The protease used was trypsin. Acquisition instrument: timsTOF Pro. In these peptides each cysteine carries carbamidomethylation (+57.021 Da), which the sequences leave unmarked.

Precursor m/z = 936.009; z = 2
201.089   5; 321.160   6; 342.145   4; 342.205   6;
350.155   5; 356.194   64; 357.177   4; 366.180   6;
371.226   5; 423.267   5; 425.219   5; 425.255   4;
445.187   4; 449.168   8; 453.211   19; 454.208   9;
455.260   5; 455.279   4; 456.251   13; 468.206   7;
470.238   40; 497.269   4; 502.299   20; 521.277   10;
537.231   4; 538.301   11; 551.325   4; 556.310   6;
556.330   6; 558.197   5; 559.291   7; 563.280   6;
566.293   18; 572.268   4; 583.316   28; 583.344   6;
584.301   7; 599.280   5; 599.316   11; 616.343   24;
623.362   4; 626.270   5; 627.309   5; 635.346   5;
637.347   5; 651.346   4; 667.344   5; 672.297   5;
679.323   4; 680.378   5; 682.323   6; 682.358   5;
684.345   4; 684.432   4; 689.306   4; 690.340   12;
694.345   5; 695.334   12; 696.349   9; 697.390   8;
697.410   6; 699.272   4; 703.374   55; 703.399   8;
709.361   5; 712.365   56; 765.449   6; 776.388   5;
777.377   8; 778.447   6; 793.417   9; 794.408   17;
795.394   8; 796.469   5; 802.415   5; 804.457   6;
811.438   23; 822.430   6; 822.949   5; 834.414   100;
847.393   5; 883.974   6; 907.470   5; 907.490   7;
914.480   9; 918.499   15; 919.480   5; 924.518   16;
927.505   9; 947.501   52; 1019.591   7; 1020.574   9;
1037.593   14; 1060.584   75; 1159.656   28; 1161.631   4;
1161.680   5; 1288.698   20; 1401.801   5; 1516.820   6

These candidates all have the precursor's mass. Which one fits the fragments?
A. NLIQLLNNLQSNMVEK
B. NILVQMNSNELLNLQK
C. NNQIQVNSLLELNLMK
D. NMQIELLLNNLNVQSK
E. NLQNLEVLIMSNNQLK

The answer is NLQNLEVLIMSNNQLK, option E.

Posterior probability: 0.99
Assigned peaks:
m/z 502.30: y4
m/z 616.34: y5
m/z 703.37: y6
m/z 834.41: y7
m/z 947.50: y8
m/z 1060.58: y9
m/z 1159.66: y10
m/z 1288.70: y11
m/z 356.19: b3
m/z 470.24: b4
m/z 583.32: b5
m/z 712.37: b6
m/z 811.44: b7
m/z 924.52: b8
m/z 1037.59: b9
m/z 371.23: y3-NH3
m/z 599.32: y5-NH3
m/z 453.21: b4-NH3
m/z 566.29: b5-NH3
m/z 695.33: b6-NH3
m/z 793.42: b7-H2O
m/z 794.41: b7-NH3
m/z 907.49: b8-NH3
m/z 1019.59: b9-H2O
m/z 1020.57: b9-NH3
m/z 927.51: prec-NH3^2
m/z 342.21: internal LEV
m/z 357.18: internal NLE